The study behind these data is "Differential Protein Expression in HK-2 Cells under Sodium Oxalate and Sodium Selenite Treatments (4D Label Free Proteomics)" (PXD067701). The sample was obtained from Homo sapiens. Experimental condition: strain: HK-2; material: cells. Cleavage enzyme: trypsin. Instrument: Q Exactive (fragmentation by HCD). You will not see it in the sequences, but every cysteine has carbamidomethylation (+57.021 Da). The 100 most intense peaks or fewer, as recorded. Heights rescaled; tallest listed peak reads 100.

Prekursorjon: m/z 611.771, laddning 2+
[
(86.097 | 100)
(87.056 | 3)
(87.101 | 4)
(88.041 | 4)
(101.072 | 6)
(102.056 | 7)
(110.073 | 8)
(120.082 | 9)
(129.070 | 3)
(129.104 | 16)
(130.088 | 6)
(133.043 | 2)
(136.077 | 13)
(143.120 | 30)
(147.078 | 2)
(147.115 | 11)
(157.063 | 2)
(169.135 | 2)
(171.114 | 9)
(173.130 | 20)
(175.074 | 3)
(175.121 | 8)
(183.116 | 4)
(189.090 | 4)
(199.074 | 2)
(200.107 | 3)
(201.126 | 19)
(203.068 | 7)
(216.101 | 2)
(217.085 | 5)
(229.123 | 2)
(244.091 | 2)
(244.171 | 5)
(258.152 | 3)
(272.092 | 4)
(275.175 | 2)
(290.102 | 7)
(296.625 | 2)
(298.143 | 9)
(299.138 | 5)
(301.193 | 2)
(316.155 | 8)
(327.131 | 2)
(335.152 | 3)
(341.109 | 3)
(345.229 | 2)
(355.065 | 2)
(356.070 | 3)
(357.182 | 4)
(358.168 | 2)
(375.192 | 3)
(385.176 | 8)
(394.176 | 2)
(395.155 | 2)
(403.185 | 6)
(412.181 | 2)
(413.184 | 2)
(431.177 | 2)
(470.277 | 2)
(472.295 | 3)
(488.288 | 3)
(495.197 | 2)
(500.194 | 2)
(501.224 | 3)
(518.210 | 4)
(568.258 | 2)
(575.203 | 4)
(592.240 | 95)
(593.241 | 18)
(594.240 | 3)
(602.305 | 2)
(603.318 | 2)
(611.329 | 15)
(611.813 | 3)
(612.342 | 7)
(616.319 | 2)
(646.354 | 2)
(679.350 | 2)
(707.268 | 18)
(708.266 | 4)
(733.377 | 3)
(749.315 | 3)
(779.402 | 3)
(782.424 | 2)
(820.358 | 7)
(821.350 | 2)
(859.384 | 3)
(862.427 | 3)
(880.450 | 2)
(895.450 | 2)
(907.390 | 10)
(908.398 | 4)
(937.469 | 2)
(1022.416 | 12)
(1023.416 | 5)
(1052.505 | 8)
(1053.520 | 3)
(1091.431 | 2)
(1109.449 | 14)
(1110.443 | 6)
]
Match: ISDSLDPCCR [99%]
Calculated mass: 1221.5118 Da; Explained intensity: 59%; Cleavages seen: 8 of 9; Source protein: D-3-phosphoglycerate dehydrogenase (PHGDH, O43175); Location: 11-20; Measured neutral mass: 1221.527 Da; Termini: one end was not made by the enzyme; Order not shown by the fragments: P7-C8
Explained peaks: imm(L/I) at 86.10, imm(L/I) isotope at 87.10, imm(D) at 88.04, imm(C(cam)) at 133.04, a2+ at 173.13, SD-CO internal at 175.07, y1+ at 175.12, b2-H2O+ at 183.12, b2+ at 201.13, SD internal at 203.07, LD internal at 229.12, SDS-H2O internal at 272.09, SDS internal at 290.10, b3-H2O+ at 298.14, b3+ at 316.16, y2+ at 335.15, a4+ at 375.19, b4-H2O+ at 385.18, b4+ at 403.19, y4+ at 592.24, y4+ isotope at 593.24, y4+ 2nd isotope at 594.24, y5+ at 707.27, y5+ isotope at 708.27, y6+ at 820.36, y7+ at 907.39, y7+ isotope at 908.40, y8+ at 1022.42, y8+ isotope at 1023.42, y9-H2O+ at 1091.43, y9+ at 1109.45